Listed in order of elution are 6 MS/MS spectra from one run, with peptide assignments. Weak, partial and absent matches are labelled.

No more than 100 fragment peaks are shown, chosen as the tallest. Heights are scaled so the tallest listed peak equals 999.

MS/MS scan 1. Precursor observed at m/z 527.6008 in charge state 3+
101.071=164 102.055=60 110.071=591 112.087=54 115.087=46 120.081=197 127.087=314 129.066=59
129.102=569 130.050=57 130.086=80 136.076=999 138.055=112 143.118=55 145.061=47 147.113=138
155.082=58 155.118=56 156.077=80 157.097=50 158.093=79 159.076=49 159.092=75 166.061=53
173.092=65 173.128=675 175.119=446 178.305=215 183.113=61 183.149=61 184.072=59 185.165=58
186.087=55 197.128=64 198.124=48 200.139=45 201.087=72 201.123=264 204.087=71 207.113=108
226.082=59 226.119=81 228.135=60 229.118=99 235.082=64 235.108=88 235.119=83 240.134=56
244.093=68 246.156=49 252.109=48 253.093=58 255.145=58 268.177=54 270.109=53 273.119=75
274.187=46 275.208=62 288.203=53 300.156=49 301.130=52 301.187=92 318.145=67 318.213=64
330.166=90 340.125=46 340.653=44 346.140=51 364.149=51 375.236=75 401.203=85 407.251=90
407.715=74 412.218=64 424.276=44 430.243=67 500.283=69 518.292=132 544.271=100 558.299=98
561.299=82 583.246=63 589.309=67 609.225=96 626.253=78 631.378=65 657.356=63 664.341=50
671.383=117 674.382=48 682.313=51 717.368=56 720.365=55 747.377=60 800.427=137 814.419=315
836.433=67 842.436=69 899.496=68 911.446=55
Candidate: TVEAYASGQINEK[Carbamyl]K
Assignment confidence: 0.75
Annotated peaks: 136.08 = Y immonium, 173.13 = a(2), 129.10 = y(1)-H2O, 201.12 = b(2), 101.07 = Q immonium, 147.11 = y(1), 544.27 = y(4)-NH3, 301.19 = y(2)-NH3, 330.17 = b(3), 401.20 = b(4), 561.30 = y(4), 130.09 = y(1)-NH3, 273.12 = internal-SGQ, 842.44 = y(7)-NH3, 318.21 = y(2), 657.36 = y(5)-NH3, 183.11 = b(2)-H2O, 102.06 = E immonium, 346.14 = internal-EAY-H2O, 364.15 = internal-EAY, 300.16 = internal-VEA, 674.38 = y(5)

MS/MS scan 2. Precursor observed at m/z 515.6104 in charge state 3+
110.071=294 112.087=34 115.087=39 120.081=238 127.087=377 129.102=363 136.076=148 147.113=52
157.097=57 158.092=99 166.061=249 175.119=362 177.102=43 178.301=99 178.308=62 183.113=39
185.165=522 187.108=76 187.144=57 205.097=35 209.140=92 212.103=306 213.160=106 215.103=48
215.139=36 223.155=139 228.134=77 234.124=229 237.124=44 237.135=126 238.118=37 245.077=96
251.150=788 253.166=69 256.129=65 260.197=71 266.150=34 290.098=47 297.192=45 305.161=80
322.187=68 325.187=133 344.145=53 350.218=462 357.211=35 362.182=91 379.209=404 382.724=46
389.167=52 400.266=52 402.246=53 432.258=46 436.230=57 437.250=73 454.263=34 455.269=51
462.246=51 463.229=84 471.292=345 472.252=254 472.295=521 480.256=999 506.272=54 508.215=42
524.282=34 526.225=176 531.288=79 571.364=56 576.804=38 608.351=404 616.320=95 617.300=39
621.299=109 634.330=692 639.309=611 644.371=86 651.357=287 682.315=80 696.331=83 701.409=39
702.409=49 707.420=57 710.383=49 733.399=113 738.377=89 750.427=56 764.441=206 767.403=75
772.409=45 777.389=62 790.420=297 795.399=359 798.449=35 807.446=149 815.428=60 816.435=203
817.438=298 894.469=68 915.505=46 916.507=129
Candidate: none found

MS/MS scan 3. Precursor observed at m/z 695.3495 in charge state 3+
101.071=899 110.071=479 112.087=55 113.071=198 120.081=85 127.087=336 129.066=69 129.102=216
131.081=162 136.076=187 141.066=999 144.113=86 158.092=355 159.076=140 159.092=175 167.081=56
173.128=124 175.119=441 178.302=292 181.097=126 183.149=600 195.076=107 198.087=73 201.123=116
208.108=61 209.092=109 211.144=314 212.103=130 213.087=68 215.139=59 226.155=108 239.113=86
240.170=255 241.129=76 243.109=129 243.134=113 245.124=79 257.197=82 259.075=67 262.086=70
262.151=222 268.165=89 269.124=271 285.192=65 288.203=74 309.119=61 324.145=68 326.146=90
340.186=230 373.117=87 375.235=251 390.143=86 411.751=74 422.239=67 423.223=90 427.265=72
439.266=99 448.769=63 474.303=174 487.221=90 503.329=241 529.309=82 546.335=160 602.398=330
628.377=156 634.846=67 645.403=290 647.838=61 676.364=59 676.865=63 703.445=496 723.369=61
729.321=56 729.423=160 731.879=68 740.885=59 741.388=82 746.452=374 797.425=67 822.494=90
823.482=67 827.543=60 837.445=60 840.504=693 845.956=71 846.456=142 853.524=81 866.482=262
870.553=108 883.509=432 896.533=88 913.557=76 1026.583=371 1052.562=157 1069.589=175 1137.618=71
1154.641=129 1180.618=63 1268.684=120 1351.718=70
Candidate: unidentified

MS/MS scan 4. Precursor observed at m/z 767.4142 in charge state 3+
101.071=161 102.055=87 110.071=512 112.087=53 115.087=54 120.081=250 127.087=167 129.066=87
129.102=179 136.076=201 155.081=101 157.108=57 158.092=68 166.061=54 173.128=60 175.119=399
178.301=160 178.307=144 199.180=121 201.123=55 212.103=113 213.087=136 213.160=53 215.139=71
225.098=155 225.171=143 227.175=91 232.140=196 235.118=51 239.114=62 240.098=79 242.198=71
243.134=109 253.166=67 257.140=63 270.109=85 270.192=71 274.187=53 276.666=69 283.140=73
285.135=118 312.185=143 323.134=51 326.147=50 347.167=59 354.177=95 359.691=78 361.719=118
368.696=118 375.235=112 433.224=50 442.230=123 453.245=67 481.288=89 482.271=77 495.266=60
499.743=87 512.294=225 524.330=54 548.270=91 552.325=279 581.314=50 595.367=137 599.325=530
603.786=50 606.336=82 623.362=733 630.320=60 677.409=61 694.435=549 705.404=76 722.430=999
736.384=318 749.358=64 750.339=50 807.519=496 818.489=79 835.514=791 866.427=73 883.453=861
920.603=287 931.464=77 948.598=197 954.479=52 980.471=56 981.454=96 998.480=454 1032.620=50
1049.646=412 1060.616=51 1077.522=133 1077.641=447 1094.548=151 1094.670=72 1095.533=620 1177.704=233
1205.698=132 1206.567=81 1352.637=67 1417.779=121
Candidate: RIPNAAVLLEQPN[Deamidated]FHSHTVR
Assignment confidence: 0.99
Precursor error: +1.0 ppm
Share of listed intensity explained: 87%
Backbone bonds with an ion: 17 of 19
Order not shown by the fragments: R1-I2, P3-N4
Annotated peaks: 722.43 = b(7), 883.45 = y(7), 835.51 = b(8), 623.36 = b(6), 1095.53 = y(9), 694.44 = a(7), 599.33 = y(5), 110.07 = H immonium, 807.52 = a(8), 998.48 = y(8), 1077.64 = b(10), 1049.65 = a(10), 175.12 = y(1), 736.38 = y(6), 920.60 = a(9), 552.33 = b(5), 120.08 = F immonium, 1177.70 = a(11), 512.29 = y(4), 948.60 = b(9), 232.14 = b(4)-H2O^2+, 127.09 = b(2)-NH3^2+, 101.07 = Q immonium, 225.10 = internal-HS, 312.19 = b(6)^2+, 595.37 = a(6), 213.09 = internal-PN[Deamidated], 1077.52 = y(9)-H2O, 1205.70 = b(11), 442.23 = y(7)^2+, 1417.78 = b(13), 199.18 = internal-LL-CO, 361.72 = b(7)^2+, 368.70 = y(6)^2+, 285.14 = internal-FH, 212.10 = internal-PN, 375.24 = y(3), 243.13 = internal-LE, 981.45 = y(8)-NH3, 354.18 = internal-PNAA, 548.27 = y(9)^2+, 227.18 = internal-LL, 481.29 = b(4), 102.06 = E immonium, 499.74 = y(8)^2+, 606.34 = b(6)-NH3, 1206.57 = y(10)-NH3, 818.49 = b(8)-NH3, 359.69 = y(6)-H2O^2+, 705.40 = b(7)-NH3, 866.43 = y(7)-NH3, 283.14 = internal-PNA, 270.19 = b(2), 215.14 = internal-LE-CO, 242.20 = a(2), 276.67 = b(5)^2+, 158.09 = y(1)-NH3, 453.25 = internal-PNAAV, 1352.64 = y(11), 253.17 = b(2)-NH3, 257.14 = internal-FH-CO, 239.11 = internal-HT, 173.13 = internal-TV-CO, 495.27 = y(4)-NH3, 157.11 = y(1)-H2O, 980.47 = y(8)-H2O, 201.12 = internal-TV, 524.33 = a(5), 213.16 = internal-VL, 112.09 = R-NH3 immonium, 274.19 = y(2), 1060.62 = b(10)-NH3, 581.31 = y(5)-H2O, 433.22 = y(7)-H2O^2+, 603.79 = y(10)-NH3^2+, 326.15 = internal-SHT

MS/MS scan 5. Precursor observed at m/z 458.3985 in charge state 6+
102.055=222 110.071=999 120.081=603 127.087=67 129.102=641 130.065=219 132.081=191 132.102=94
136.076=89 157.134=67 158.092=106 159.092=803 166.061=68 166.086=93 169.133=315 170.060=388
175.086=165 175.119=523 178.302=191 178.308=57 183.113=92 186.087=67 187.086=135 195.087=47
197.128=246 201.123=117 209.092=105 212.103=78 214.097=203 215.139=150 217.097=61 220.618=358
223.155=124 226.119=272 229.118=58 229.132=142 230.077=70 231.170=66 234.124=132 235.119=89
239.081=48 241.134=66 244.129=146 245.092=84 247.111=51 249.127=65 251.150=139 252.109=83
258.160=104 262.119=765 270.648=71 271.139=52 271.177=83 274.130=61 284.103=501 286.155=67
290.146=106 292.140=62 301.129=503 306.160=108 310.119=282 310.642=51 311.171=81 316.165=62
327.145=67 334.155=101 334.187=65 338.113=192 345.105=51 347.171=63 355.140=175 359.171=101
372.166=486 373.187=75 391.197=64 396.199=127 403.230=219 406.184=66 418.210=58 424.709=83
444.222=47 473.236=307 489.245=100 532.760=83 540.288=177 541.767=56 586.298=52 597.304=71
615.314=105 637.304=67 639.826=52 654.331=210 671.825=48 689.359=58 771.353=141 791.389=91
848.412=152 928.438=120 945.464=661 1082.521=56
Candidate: WNAIELDKFWVM[Oxidation]LHPGHNHLDR via the M+1 peak
Assignment confidence: 0.99
Share of listed intensity explained: 54%
Backbone bonds with an ion: 12 of 21
Protein match: Tyrosinase copper-binding domain-containing protein (O3P69_015327, A0AAW0T6A2)
Residues: 523-544
Order not shown by the fragments: W1-N2, I4-V11, M12-L13
Annotated peaks: 110.07 = H immonium, 159.09 = W immonium, 945.46 = y(8), 120.08 = F immonium, 175.12 = y(1), 301.13 = b(2), 284.10 = b(2)-NH3, 372.17 = b(3), 473.24 = y(8)^2+, 102.06 = E immonium, 403.23 = y(3), 654.33 = y(5), 540.29 = y(4), 355.14 = b(3)-NH3, 848.41 = y(7), 244.13 = internal-DK, 251.15 = internal-LH, 396.20 = y(6)^2+, 223.16 = internal-LH-CO, 928.44 = y(8)-NH3, 201.12 = internal-LD-CO, 306.16 = internal-FW-CO, 290.15 = y(2), 158.09 = y(1)-NH3, 258.16 = internal-WV-CO, 334.16 = internal-FW, 791.39 = y(6), 235.12 = internal-HP, 532.76 = y(9)-H2O^2+, 424.71 = y(7)^2+, 252.11 = internal-HN, 270.65 = y(4)^2+, 186.09 = internal-NA, 637.30 = y(5)-NH3, 286.16 = internal-WV, 406.18 = internal-PGHN, 391.20 = internal-DKF, 292.14 = internal-HPG, 229.12 = internal-LD, 1082.52 = y(9), 541.77 = y(9)^2+, 639.83 = y(11)-CH4SO^2+, 247.11 = internal-VM[Oxidation], 671.83 = y(11)^2+, 195.09 = internal-GH

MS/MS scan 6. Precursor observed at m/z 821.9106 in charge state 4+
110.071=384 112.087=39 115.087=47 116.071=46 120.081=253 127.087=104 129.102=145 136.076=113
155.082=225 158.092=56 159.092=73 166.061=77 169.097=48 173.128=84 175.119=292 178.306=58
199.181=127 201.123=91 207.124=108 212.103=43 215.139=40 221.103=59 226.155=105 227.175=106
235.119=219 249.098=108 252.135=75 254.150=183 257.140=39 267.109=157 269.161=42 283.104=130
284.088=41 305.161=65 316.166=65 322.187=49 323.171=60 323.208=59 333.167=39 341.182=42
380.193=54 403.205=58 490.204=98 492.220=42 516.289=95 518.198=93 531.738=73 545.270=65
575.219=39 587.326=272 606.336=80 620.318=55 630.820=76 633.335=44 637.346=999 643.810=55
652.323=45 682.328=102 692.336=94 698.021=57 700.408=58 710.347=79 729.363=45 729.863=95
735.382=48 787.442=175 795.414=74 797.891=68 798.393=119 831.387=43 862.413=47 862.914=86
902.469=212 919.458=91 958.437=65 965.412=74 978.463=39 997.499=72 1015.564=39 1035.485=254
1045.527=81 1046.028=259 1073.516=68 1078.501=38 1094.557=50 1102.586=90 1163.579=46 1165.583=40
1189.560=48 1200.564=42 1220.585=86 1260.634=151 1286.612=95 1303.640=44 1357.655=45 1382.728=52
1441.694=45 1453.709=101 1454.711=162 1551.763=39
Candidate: QGDPHGKFDLPPGVLEHFETATRDPAFFR via the M+3 peak
Assignment confidence: 0.90
Share of listed intensity explained: 39%
Backbone bonds with an ion: 7 of 28
Order not shown by the fragments: Q1-P11, P12-L15, F18-D24, P25-F27
Annotated peaks: 637.35 = y(5), 110.07 = H immonium, 175.12 = y(1), 1046.03 = y(18)^2+ isotope, 120.08 = F immonium, 254.15 = internal-PGV, 283.10 = b(3)-H2O, 798.39 = y(13)^2+ isotope, 682.33 = internal-PHGKFD, 729.86 = y(12)^2+ isotope, 518.20 = b(5)-NH3, 862.91 = y(14)^2+ isotope, 1045.53 = y(18)^2+, 252.14 = internal-PPG, 965.41 = b(9)-NH3, 797.89 = y(13)^2+, 316.17 = internal-PAF, 305.16 = y(2)-NH3, 158.09 = a(2), 620.32 = y(5)-NH3, 380.19 = internal-LEH, 322.19 = y(2), 862.41 = y(14)^2+, 729.36 = y(12)^2+, 633.34 = internal-PGVLEH, 284.09 = b(3)-NH3, 112.09 = R-NH3 immonium, 575.22 = b(6)-NH3, 1078.50 = b(10)-NH3
Apparently also in the isolation window: EHKDSLPPYTKEDLEFPGVSIDSIALNNR (4+, m/z 821.92): 267.11 = b(2), 403.21 = y(3), 516.29 = y(4), 587.33 = y(5), 700.41 = y(6), 710.35 = b(6), 787.44 = y(7), 902.47 = y(8), 1102.59 = y(10)

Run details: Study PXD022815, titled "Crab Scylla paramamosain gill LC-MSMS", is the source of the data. Sample from Scylla paramamosain. Protease used: trypsin. Spectra from Orbitrap Fusion Lumos, fragmentation method HCD.